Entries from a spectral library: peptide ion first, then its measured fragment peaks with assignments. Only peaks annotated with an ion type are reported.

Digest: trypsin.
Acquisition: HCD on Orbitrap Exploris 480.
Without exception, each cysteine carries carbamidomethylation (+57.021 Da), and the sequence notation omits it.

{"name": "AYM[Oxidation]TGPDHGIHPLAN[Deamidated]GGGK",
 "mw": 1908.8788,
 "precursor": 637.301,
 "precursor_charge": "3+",
 "Mz": [110.0714, 129.1024, 130.0862, 136.0758, 147.1128, 186.1241, 195.0881, 204.1341, 207.1131, 221.0957, 231.0818, 235.1080, 249.0909, 261.1567, 308.1724, 311.1067, 318.1449, 318.1775, 357.6929, 371.1580, 382.1436, 397.2087, 407.1658, 426.2233, 433.2043, 445.2303, 504.2432, 511.2778, 520.2537, 559.2647, 579.8054, 598.7587, 613.6213, 615.9678, 617.3281, 631.2990, 657.3107, 676.8419, 677.3405, 685.8450, 705.3484, 714.3753, 755.8717, 764.8805, 806.3977, 829.3929, 838.3975, 851.4391, 964.5240, 1021.5448, 1059.4532, 1158.5999, 1196.5181],
 "relInt": [33.4, 26.2, 9.8, 67.8, 12.2, 2.9, 3.6, 9.6, 76.3, 3.2, 3.2, 30.3, 11.3, 3.8, 4.0, 5.2, 6.9, 42.3, 27.9, 2.8, 12.8, 7.5, 2.9, 4.7, 14.1, 3.2, 26.0, 5.1, 2.9, 12.4, 35.4, 3.2, 6.2, 5.2, 12.7, 3.1, 4.4, 3.3, 3.6, 26.5, 9.4, 100.0, 9.1, 53.8, 19.4, 8.6, 24.9, 20.2, 4.1, 16.5, 4.5, 6.6, 3.5],
 "label": ["imm H", "y1-H2O", "y1-NH3", "imm Y", "y1", "y2-H2O", "int(HG)", "y2", "a2", "int(M[Oxidation]T-CO)", "int(M[Oxidation]T-H2O)", "b2", "int(M[Oxidation]T)", "y3", "int(HGI)", "int(YM[Oxidation])", "b3-CH4SO", "y4", "y8++", "int(TGPD)", "b3", "int(PLAN[Deamidated])", "int(GPDH)", "y9++", "y5", "int(HGIH)", "y6", "y11++", "int(PDHGI)", "y17+++", "y12++", "b11++", "y18+++", "precursor-CH4SO+++", "y7", "precursor-H2O+++", "int(PDHGIH)", "y14-H2O++", "y14-H2O++ 13C", "y14++", "y15-H2O++", "y8", "y16-H2O++", "y16++", "y17-CH4SO++", "y17-H2O++", "y17++", "y9", "y10", "y11", "b10", "y12", "b11"]}
Assignment confidence: 99%

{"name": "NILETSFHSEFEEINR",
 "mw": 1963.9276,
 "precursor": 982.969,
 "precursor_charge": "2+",
 "Mz": [110.0710, 120.0804, 158.0920, 175.1185, 200.1389, 211.1073, 215.1389, 227.1746, 228.1339, 243.1335, 272.1343, 289.1613, 313.2232, 323.2065, 324.1911, 326.1700, 341.2176, 344.1811, 357.1761, 402.2447, 442.2657, 453.2317, 470.2595, 531.2872, 553.2964, 571.3080, 571.7628, 580.7692, 640.3293, 654.3030, 658.3400, 660.3294, 688.8134, 697.8185, 739.3360, 748.3425, 787.3989, 803.8584, 805.4062, 807.3973, 812.8633, 860.3990, 869.4056, 914.4656, 916.9417, 918.4264, 925.4406, 925.9470, 936.4412, 942.4661, 973.9645, 1005.4630, 1023.4714, 1029.5020, 1140.5306, 1142.5231, 1143.5072, 1158.5380, 1160.5305, 1305.6108, 1307.5991, 1376.6221, 1394.6312, 1434.6511, 1477.6711, 1478.6522, 1495.6785, 1563.6920, 1606.7059, 1607.7104, 1624.7202, 1676.7815, 1737.8046, 1790.8090],
 "relInt": [6.8, 3.5, 2.1, 14.9, 100.0, 2.9, 2.8, 2.0, 84.5, 13.2, 4.1, 11.3, 4.1, 3.4, 2.9, 3.5, 34.5, 7.2, 3.0, 12.4, 4.0, 2.1, 17.9, 15.7, 3.4, 7.1, 3.1, 13.6, 8.6, 4.0, 3.2, 10.0, 2.0, 7.1, 5.1, 28.0, 6.7, 8.3, 2.6, 23.1, 19.8, 9.0, 54.2, 5.1, 2.2, 3.3, 2.9, 7.4, 19.9, 10.9, 31.6, 3.7, 80.6, 5.5, 3.6, 3.7, 3.9, 5.4, 86.8, 2.5, 44.1, 2.2, 51.5, 6.0, 3.9, 2.8, 63.3, 6.0, 6.1, 7.3, 51.9, 4.2, 35.4, 2.3],
 "label": ["imm H", "imm F", "y1-NH3", "y1", "a2", "b2-NH3", "int(LE-CO)", "int(IL)", "b2", "int(LE)", "y2-NH3", "y2", "a3", "b3-H2O", "b3-NH3", "int(LET-H2O)", "b3", "int(LET)", "int(EIN)", "y3", "a4", "b4-NH3", "b4", "y4", "b5-H2O", "b5", "y9-H2O++", "y9++", "b6-H2O", "y10++", "b6", "y5", "y11-H2O++", "y11++", "y12-H2O++", "y12++", "b7-H2O", "y13-H2O++", "b7", "y6", "y13++", "y14-H2O++", "y14++", "a8", "y15-H2O++", "y7-H2O", "b8-NH3", "y15++", "y7", "b8", "precursor-H2O++", "y8-H2O", "y8", "b9", "b10-H2O", "y9-H2O", "y9-NH3", "b10", "y9", "b11", "y10", "y11-H2O", "y11", "b12", "y12-H2O", "y12-NH3", "y12", "b13", "y13-H2O", "y13-H2O 13C", "y13", "b14", "y14", "b15"]}
Assignment confidence: 99%